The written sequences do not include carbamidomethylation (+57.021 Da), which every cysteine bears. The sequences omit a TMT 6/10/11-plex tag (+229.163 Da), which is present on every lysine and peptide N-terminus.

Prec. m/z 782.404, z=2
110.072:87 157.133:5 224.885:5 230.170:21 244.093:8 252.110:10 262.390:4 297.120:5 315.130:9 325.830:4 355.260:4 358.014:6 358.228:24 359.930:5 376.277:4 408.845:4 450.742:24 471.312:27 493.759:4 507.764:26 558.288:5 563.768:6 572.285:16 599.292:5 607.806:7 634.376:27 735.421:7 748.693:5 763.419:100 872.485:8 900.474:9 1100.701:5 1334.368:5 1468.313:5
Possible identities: {"QIYEHNEAALF": 0.99}
Modified residues: only the fixed ones
Chemical formula: C69[13C]4H107N16[15N]O21
Calculated monoisotopic mass: 1562.7932 Da
Share of listed intensity explained: 86%
Protein match: eIF-2-alpha kinase GCN2 (EIF2AK4, Q9P2K8)
Measured neutral mass: 1562.793 Da
Termini: one end was not made by the enzyme
Residues the ladder does not order: A9-F11
Assigned peaks:
358.228	b1
471.312	b2
634.376	b3
763.419	b4
900.474	b5
450.742	b5 2+
507.764	b6 2+
572.285	b7 2+
607.806	b8 2+
563.768	b7-NH3 2+
599.292	b8-NH3 2+
735.421	a4
872.485	a5
244.093	NE internal
252.110	HN internal
297.120	NEA-H2O internal
315.130	NEA internal
110.072	immonium H
230.170	intact tag

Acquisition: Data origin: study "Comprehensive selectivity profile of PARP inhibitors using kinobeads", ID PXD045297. This one is from Homo sapiens. Enzyme used for proteolysis: trypsin.